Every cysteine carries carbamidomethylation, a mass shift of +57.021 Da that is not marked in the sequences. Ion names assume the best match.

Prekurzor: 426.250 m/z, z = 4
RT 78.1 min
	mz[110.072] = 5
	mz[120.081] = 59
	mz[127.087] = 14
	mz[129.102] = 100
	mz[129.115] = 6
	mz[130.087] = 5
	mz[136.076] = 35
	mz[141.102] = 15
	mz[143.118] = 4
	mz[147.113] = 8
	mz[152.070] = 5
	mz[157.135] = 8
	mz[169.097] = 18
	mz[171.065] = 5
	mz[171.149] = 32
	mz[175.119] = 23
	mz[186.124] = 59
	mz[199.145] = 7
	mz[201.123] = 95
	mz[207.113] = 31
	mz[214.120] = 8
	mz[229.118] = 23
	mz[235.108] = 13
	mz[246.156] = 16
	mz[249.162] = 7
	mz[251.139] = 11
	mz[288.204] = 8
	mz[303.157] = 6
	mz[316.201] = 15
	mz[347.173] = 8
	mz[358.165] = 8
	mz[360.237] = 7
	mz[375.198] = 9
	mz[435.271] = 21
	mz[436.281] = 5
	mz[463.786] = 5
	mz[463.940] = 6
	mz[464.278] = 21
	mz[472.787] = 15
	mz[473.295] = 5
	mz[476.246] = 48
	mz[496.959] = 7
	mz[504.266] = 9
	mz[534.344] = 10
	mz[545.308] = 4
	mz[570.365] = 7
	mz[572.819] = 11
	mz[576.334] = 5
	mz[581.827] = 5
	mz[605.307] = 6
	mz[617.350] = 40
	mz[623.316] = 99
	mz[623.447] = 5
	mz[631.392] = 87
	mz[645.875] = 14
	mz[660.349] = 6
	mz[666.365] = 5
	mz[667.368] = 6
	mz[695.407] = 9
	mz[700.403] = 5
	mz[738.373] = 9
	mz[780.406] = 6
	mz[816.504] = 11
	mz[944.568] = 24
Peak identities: y1 +R (175.12), y2 +I (288.20), y3 +F (435.27), y4 +V (534.34), y5 +P (631.39), y5^2+ (316.20), y7 +GK (816.50), y8 +Q (944.57), y8^2+ (472.79), y9^2+ +W(diox) (581.83), y10^2+ +K (645.88), y11^2+ +V (695.41), y11^3+ (463.94), y12^3+ +V (496.96), b2 +NV (214.12), y8-NH3^2+ (464.28), a2 (186.12), int. VVKW(diox) (545.31), imm(F) (120.08), imm(R) (129.12)
Best match: NVVVKW(diox)QGKPVFIR
Confidence: 0.90
Modified residues: dioxidation on W6
Calculated mass: 1700.9726 Da
Explained intensity: 35%
Bonds covered: 11 of 13
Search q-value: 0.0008
Protein: Cytochrome b-c1 complex subunit Rieske, mitochondrial (RIP1, P08067)
Residues: 106-119

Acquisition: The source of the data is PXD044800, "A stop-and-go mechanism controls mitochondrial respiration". Derived from Saccharomyces cerevisiae. Mitochondria solubilised in digitonin for blue-native PAGE slices, or in Laemmli buffer for SDS-PAGE sections; in-gel tryptic digestion; nano-LC C18 reversed phase; Orbitrap Exploris 480, positive mode, data-dependent HCD MS/MS, label-free. Experimental condition: material: mitochondria. Protease used: trypsin. Instrument = Orbitrap Exploris 480.